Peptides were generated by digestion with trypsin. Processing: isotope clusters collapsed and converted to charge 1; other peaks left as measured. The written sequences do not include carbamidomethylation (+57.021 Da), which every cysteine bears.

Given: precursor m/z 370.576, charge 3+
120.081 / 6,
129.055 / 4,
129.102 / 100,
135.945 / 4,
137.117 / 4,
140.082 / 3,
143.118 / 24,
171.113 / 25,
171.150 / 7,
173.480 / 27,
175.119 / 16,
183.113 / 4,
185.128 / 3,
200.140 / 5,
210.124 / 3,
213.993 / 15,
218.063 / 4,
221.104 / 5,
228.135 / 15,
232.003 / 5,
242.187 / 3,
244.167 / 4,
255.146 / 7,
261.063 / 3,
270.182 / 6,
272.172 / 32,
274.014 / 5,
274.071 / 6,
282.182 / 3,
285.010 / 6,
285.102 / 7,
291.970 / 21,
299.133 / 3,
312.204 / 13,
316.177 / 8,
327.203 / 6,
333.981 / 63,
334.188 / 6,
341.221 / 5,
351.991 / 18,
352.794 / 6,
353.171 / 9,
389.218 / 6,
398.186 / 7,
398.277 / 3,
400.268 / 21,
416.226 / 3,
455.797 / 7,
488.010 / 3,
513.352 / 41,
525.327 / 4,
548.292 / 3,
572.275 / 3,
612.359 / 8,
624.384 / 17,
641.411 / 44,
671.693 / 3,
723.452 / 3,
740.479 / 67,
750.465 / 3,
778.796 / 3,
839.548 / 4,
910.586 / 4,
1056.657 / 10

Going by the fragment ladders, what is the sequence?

Given a precursor m/z of 370.576 and a charge of 3+, the neutral mass equals 1108.706 Da.

y series, read from the C-terminus, starting from water plus a proton (19.018):
y1 175.119: +156.101 = R
y2 272.172: +97.053 = P
y3 400.268: +128.096 = K
y4 513.352: +113.084 = L/I
y5 641.411: +128.059 = Q
y6 740.479: +99.068 = V
y7 839.548: +99.069 = V
y8 910.586: +71.038 = A
Step from the last y ion to MH+: 199.13 = tentatively A + K, order unknown

Combined: (199.13 Da)AVVQLKPR. These steps give only the mass of each gap. Read L as L or I.

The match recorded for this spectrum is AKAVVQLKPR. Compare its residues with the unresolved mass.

199.13 Da is AK, whose residues add up to 199.132.
Total: 1108.708 Da calculated, 1108.706 Da from the precursor.

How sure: 98%
What each peak is: {"175.119": "y1", "183.113": "b2-NH3", "200.140": "b2", "255.146": "y2-NH3", "270.182": "int(AVV)", "272.172": "y2", "327.203": "int(VVQ)", "341.221": "int(VQL)", "398.277": "int(KAVV)", "400.268": "y3", "455.797": "y8²⁺", "513.352": "y4", "624.384": "y5-NH3", "641.411": "y5", "723.452": "y6-NH3", "740.479": "y6", "839.548": "y7", "910.586": "y8"}